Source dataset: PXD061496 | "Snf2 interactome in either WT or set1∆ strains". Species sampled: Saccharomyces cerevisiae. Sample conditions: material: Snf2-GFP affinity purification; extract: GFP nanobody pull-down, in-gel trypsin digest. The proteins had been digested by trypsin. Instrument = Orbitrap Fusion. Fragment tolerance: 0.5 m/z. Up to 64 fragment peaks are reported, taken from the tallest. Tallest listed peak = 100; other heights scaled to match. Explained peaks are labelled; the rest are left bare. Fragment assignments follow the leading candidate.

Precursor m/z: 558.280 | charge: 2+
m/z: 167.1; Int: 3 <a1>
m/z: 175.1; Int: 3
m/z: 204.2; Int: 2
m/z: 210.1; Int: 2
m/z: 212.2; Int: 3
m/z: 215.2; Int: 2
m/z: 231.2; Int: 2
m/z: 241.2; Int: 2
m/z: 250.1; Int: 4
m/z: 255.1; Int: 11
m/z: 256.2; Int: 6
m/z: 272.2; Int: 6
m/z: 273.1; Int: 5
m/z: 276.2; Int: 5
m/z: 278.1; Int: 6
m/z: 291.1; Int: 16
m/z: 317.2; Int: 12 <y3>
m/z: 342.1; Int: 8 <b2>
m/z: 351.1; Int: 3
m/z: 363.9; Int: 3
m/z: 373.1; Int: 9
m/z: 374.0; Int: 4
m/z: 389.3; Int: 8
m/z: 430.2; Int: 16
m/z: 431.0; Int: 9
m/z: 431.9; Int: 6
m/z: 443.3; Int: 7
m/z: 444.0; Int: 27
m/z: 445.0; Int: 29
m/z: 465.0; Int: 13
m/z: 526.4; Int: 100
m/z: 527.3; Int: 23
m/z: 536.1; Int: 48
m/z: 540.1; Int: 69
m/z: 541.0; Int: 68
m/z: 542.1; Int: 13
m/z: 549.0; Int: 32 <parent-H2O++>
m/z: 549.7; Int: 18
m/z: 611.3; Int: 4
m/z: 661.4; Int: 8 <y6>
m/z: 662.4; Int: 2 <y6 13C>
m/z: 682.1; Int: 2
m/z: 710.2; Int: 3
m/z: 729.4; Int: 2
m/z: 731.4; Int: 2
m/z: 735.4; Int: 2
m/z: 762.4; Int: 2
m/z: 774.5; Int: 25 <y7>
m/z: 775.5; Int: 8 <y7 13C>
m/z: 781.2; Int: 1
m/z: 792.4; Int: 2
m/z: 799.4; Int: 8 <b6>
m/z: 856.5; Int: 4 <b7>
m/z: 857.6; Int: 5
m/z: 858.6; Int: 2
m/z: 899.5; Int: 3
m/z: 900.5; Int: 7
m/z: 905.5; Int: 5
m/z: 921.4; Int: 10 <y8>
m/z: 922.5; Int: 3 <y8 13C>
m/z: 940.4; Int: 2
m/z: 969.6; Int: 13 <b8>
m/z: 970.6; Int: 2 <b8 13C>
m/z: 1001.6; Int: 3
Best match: H[Carbamidomethyl]M[Oxidation]ISQEGIK (45%); [Carbamidomethyl]-HM[Oxidation]ISQEGIK (40%)
Too few site-determining ions to place the modification firmly.
Measured neutral mass: 1114.545 Da